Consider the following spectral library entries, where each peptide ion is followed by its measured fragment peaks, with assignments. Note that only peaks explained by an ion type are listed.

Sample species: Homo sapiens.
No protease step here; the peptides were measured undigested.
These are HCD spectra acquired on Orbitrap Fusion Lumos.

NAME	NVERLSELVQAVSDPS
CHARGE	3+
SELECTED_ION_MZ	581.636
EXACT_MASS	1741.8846
Product m/z, RelativeIntensity, Ion
185.092, 108, y2-H2O
186.123, 132, a2
203.102, 999, y2
214.118, 30, b2
299.171, 110, int VQA
300.118, 59, y3-H2O
318.130, 79, y3
414.714, 87, b7++
471.255, 159, b8++
520.790, 93, b9++
584.819, 143, b10++
611.827, 53, b11-NH3++
620.336, 134, b11++
828.418, 432, b7
913.511, 48, a8
941.504, 635, b8
1012.576, 71, a9
1040.571, 426, b9
1168.628, 109, b10
1239.669, 89, b11
//
Match confidence: near certain, 99%